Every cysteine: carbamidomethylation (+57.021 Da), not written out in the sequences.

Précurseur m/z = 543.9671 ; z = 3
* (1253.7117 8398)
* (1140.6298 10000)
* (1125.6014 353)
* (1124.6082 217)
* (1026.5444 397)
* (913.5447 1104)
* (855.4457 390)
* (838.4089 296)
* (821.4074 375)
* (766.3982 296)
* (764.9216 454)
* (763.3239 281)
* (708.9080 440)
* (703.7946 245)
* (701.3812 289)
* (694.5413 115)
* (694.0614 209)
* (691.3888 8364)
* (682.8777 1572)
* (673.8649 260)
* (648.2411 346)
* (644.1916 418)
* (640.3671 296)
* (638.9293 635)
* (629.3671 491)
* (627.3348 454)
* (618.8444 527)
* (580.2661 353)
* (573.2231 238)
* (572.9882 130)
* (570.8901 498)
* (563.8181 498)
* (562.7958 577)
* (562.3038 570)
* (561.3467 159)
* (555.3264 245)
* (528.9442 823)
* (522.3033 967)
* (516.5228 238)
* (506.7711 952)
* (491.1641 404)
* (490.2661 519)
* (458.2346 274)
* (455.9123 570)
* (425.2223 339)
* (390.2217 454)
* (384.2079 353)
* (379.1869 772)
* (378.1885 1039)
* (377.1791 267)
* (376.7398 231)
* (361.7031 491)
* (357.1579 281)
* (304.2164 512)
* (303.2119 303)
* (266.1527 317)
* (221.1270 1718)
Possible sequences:
#1 TFQIPMQIRPDRK 85%
Modifications: none
Error: -1.6 ppm
Intensity explained: 64%
Bonds covered: 5 of 12
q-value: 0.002
Protein's organism: Flavobacterium johnsoniae
Measured neutral mass: 1628.879 Da
Residues the ladder does not order: P5-D11, R12-K13
Peak annotations:
| m/z | ion |
|---|---|
| 221.1270 | a2 |
| 303.2119 | y2 |
| 357.1579 | int. PMQ |
| 377.1791 | b3 |
| 490.2661 | b4 |
| 562.3038 | y9-NH3++ |
| 618.8444 | y10-NH3++ |
| 682.8777 | y11-NH3++ |
| 691.3888 | y11++ |
| 764.9216 | y12++ |
| 1026.5444 | y8-NH3 |
| 1140.6298 | y9 |
| 1253.7117 | y10 |

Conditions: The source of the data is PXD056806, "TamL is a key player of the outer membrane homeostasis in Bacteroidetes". organism=Flavobacterium johnsoniae. Proteins were digested with trypsin. What were the spectra measured on? timsTOF Pro.